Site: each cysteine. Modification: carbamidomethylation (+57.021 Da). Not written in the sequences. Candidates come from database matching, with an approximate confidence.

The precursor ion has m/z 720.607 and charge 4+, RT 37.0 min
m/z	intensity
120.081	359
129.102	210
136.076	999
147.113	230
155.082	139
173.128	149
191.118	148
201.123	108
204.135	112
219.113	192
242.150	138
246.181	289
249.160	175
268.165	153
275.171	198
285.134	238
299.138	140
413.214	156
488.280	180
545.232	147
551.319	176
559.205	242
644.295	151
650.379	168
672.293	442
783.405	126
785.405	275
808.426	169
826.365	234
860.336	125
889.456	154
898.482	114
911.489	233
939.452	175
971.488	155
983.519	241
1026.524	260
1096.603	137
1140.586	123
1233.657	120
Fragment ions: 147.113 is y1; 246.181 is y2; 783.405 is y6; 983.519 is y8; 1096.603 is y9; 1233.657 is y10; 889.456 is y14^2+; 285.134 is b2; 559.205 is b4; 672.293 is b5; 826.365 is b7; 939.452 is b8; 129.102 is y1-18; 644.295 is a5; 155.082 is internal PG; 173.128 is internal TV-28; 191.118 is internal FA-28; 201.123 is internal TV; 219.113 is internal FA; 268.165 is internal IPG; 120.081 is imm F; 136.076 is imm Y
Match: FHCNIPGLYYFAYHITVYMKDVK
How sure: 99%
Other possibilities: n/a
Modifications: only the fixed ones
Elemental formula: C138H195N31O33S2
Monoisotopic mass: 2878.3975 Da
Matched intensity: 63%
Taxon: Homo sapiens
Measured neutral mass: 2878.399 Da

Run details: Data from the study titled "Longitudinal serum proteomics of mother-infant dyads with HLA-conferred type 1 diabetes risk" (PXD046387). This sample is of Homo sapiens origin. Sample conditions: material: cord blood serum; clinical group: HLA-conferred type 1 diabetes risk; time: birth. For digestion, trypsin was used. Run on Q Exactive HF, fragmented with HCD.